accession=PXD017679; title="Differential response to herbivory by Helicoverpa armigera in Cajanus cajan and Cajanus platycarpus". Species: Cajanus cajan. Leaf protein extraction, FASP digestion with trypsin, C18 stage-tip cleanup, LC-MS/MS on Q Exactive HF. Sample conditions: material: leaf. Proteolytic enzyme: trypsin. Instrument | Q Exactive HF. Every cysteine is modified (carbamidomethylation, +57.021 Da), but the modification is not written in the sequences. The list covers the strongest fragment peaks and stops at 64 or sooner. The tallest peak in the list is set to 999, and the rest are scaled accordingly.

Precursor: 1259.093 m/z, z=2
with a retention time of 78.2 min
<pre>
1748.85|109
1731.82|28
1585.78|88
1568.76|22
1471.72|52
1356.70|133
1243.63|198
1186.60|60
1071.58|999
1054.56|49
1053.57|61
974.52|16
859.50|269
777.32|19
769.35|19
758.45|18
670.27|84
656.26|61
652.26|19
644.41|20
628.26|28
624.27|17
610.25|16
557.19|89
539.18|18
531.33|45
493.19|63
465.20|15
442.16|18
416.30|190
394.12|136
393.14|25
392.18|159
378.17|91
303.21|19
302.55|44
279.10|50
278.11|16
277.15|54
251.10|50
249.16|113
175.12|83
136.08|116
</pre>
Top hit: IYDYDVYNDLGDPDTNIDLKR (confidence 0.99)
Elemental formula: C111H165N27O40
Calculated mass: 2516.1707 Da
Matched intensity: 94%
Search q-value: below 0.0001
Protein: Lipoxygenase (KK1_043046, A0A151R074)
Residues: 248-268
Precursor neutral mass: 2516.171 Da
Order not shown by the fragments: I1-Y2, Y4-D5
Peak annotations:
Y immonium	136.08
y_1+	175.12
a_2+	249.16
internal YD-CO	251.10
b_2+	277.15
internal YN	278.11
internal YD	279.10
y_2+	303.21
internal YDV	378.17
b_3+	392.18
internal YND	393.14
internal DYD	394.12
y_3+	416.30
internal YDY	442.16
internal DYDV	493.19
y_4+	531.33
internal YDYD	557.19
y_5+	644.41
b_5-H2O+	652.26
b_5+	670.27
y_6+	758.45
b_6+	769.35
y_7+	859.50
y_8+	974.52
y_9-H2O+	1053.57
y_9-NH3+	1054.56
y_9+	1071.58
y_10+	1186.60
y_11+	1243.63
y_12+	1356.70
y_13+	1471.72
y_14-NH3+	1568.76
y_14+	1585.78
y_15-NH3+	1731.82
y_15+	1748.85